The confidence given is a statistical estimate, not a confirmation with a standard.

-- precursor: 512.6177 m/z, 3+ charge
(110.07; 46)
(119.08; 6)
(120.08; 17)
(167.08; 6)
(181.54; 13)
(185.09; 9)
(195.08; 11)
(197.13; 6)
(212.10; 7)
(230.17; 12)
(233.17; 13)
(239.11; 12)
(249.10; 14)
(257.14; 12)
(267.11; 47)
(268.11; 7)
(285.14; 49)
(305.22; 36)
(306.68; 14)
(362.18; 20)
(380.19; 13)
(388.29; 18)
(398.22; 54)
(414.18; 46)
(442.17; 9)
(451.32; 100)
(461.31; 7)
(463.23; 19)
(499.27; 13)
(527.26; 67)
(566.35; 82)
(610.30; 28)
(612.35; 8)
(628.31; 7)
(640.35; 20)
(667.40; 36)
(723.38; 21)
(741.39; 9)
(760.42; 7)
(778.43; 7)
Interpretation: IFHELTQTDK(+304.21) - 99%
PTMs: a TMTpro tag on K10 | Molecular formula: C63[13C]7H111N15[15N]2O21 | Calculated monoisotopic mass: 1534.8316 Da | Precursor mass error: -0.2 ppm | Precursor neutral mass: 1534.831 Da
What each peak is: 110.07 -> immonium H; 120.08 -> immonium F; 233.17 -> a(2); 239.11 -> internal HE-28; 249.10 -> internal HE-18; 257.14 -> internal FH-28; 267.11 -> internal HE; 285.14 -> internal FH; 305.22 -> whole tag; 362.18 -> internal HEL-18; 380.19 -> internal HEL; 398.22 -> b(3); 414.18 -> internal FHE; 451.32 -> y(1); 499.27 -> a(4); 527.26 -> b(4); 566.35 -> y(2); 612.35 -> a(5); 640.35 -> b(5); 667.40 -> y(3); 723.38 -> b(6)-18; 741.39 -> b(6); 778.43 -> y(4)-17

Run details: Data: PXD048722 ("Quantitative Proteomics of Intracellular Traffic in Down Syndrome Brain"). This sample is of Mus musculus origin. Cortex synaptic (Triton-insoluble) fraction; urea/thiourea extraction, barocycler trypsin digestion, TMTpro 16plex labelling, high-pH reversed-phase fractionation with concatenation; nanoLC C18 on Orbitrap Eclipse with FAIMS (CV -45/-60/-75), HCD MS2. Sample details: strain: Ts65Dn x B6C3F1 offspring; material: cerebral cortex synaptic fraction; extract: Triton-insoluble synaptic fraction. Proteolytic enzyme: trypsin.